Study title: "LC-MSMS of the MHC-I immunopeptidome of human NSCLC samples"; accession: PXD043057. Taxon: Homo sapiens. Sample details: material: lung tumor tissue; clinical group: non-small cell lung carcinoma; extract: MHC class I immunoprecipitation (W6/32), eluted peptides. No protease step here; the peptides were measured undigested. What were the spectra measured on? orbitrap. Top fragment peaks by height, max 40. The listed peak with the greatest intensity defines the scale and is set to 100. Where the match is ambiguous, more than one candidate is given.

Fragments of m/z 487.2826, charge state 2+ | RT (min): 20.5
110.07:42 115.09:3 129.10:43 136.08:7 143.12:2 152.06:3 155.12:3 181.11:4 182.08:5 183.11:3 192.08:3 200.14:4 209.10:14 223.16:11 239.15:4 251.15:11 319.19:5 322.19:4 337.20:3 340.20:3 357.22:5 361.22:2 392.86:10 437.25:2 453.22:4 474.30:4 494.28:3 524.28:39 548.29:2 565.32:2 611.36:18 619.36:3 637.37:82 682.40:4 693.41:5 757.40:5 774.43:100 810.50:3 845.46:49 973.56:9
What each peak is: y_1 +Y (182.08); y_3 +RV (437.25); y_4 +S (524.28); y_5 +L (637.37); y_5(2+) (319.19); y_6 +H (774.43); y_7 +A (845.46); b_2 +KA (200.14); b_3 +H (337.20); b_6 +LSR (693.41); y_5-H2O (619.36); y_6-NH3 (757.40); b_2-NH3 (183.11); p (973.56); AH-CO internal (181.11); AH internal (209.10); HL-CO internal (223.16); HL internal (251.15); AHL internal (322.19); LSR internal (357.22); HLSR internal (494.28); immonium H (110.07); immonium Y (136.08)
Plausible peptides:
#1 KAHLSRVY, probability 99%
Formula: C44H72N14O11; Monoisotopic mass: 972.5505 Da; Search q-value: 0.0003; Source protein: Homocysteine-responsive endoplasmic reticulum-resident ubiquitin-like domain member 1 protein (HERPUD1, Q15011); Protein positions: 38-45; Organism: Homo sapiens; Order not fixed by the main ion series: none